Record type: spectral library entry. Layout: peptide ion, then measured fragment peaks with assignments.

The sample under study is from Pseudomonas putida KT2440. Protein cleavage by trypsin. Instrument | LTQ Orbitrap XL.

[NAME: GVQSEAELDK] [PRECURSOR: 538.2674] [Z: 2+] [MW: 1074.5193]
  Product m/z  Relative (%)           ion
=========================================
       84.045             9 immonium E-18
       84.081            10 immonium K-17
       86.097            13  immonium L/I
      101.071            36    immonium Q
      104.053             4
      110.071             2
      129.102           100            a2
      130.086             4         y1-17
      147.113            13            y1
      157.097            26            b2
      203.122            11
      262.139            10            y2
      285.156             2            b3
      299.059             4
      301.059             6
      375.223             9            y3
      451.217            30      y8-18^2+
      504.263             4            y4
      575.303            11            y5
      704.343             4            y6
      791.376            29            y7
      902.409            13         y8-17
      919.438             9            y8
Match probability: 0.95

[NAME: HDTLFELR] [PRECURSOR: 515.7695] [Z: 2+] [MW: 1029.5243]
  Product m/z  Relative (%)           ion
=========================================
       72.081             2
       86.097            24  immonium L/I
      110.071           100    immonium H
      120.081             8    immonium F
      129.102            10
      175.119            31            y1
      253.093            38            b2
      259.146            14
      259.647            17
      288.203            20            y2
      296.107             9
      298.103             2
      506.215            11
      506.767             4    prec-18^2+
      778.447            21            y6
      893.471            29            y7
Match probability: 0.99